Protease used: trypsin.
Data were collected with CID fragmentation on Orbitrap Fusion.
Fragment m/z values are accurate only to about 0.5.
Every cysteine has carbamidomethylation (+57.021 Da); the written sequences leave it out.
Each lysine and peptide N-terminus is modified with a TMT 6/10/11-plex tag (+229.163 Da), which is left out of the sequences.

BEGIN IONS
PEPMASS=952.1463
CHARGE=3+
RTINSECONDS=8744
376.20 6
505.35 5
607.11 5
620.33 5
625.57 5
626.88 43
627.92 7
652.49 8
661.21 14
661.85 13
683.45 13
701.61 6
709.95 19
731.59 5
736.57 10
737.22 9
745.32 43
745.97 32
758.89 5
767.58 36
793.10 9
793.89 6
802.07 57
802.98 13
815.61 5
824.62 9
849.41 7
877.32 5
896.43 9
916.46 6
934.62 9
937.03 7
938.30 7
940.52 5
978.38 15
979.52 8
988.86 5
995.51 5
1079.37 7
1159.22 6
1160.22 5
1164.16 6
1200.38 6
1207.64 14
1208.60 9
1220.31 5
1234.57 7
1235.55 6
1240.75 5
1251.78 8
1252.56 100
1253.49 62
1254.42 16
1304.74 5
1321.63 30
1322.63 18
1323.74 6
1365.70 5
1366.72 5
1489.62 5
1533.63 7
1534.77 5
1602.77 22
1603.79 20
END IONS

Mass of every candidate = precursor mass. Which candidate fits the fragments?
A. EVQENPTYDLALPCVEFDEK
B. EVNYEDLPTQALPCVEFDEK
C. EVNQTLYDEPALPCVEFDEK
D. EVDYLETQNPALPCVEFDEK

Option D. Matched fragment ions of the b and y series: 12 for A, 14 for B, 14 for C and 20 for D.

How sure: firm, 99%
Marked peaks:
376.20  y1
505.35  y2
620.33  y3
626.88  y8++
683.45  y9++
709.95  b10++ or y10-H2O++
736.57  b11-H2O++
745.32  b11++
767.58  y11++
793.10  b12-H2O++
802.07  b12++
824.62  y12++
849.41  b5
896.43  y5
995.51  y6
1207.64  b8
1208.60  b8 13C
1234.57  y8-H2O
1252.56  y8
1253.49  y8 13C
1321.63  b9
1322.63  b9 13C
1365.70  y9
1366.72  y9 13C
1489.62  b11
1533.63  y11
1534.77  y11 13C
1602.77  b12
1603.79  b12 13C